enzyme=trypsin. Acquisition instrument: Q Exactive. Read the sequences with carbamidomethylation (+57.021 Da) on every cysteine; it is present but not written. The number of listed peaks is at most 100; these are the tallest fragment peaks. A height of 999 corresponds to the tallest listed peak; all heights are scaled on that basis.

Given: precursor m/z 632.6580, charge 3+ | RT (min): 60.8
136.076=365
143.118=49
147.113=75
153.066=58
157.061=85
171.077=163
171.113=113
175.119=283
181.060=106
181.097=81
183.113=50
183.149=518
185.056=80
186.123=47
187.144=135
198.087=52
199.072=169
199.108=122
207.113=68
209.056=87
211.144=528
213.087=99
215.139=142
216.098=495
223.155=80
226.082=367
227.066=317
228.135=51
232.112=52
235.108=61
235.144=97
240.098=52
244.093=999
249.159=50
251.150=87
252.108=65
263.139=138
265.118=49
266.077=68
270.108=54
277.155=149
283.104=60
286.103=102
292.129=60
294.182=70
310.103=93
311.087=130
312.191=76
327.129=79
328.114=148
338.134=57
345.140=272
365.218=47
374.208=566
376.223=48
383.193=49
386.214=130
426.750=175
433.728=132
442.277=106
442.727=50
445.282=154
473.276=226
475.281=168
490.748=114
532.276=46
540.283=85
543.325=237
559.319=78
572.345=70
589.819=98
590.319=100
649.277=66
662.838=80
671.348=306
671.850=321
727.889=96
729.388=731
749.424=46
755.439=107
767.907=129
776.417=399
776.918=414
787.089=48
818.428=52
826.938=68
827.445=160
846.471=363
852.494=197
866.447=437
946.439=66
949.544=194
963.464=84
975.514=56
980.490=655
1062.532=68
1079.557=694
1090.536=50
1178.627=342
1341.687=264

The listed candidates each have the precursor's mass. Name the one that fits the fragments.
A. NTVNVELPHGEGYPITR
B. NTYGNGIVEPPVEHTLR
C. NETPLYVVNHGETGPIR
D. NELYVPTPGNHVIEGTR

Which one? C, NETPLYVVNHGETGPIR. The counts of b and y ions that match are 2 for A, 2 for B, 19 for C and 5 for D.

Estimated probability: 99%
Fragment assignments: y1 at 175.119; y4 at 442.277; y5 at 543.325; y7 at 729.388; y8 at 866.447; y8++ at 433.728; y9 at 980.490; y9++ at 490.748; y10 at 1079.557; y10++ at 540.283; y11 at 1178.627; y11++ at 589.819; y12 at 1341.687; y12++ at 671.348; y13++ at 727.889; y14++ at 776.417; y15++ at 826.938; b2 at 244.093; b3 at 345.140; y9-NH3 at 963.464; y10-NH3 at 1062.532; y12-NH3++ at 662.838; y14-NH3++ at 767.907; y15-NH3++ at 818.428; b2-H2O at 226.082; b2-NH3 at 227.066; b3-H2O at 327.129; b3-NH3 at 328.114; a2 at 216.098; internal-TP-CO at 171.113; internal-TP-H2O at 181.097; internal-PL-CO at 183.149; internal-TP at 199.108; internal-PL at 211.144; internal-YV-CO at 235.144; internal-LY-CO at 249.159; internal-NH at 252.108; internal-YV at 263.139; internal-LY at 277.155; internal-TPL-H2O at 294.182; internal-TPL at 312.191; internal-PLY at 374.208; internal-LYV at 376.223; internal-PLYV at 473.276; internal-PLYVV at 572.345; Imm-Y at 136.076; y11++ iso1 at 590.319; y12++ iso1 at 671.850; y14++ iso1 at 776.918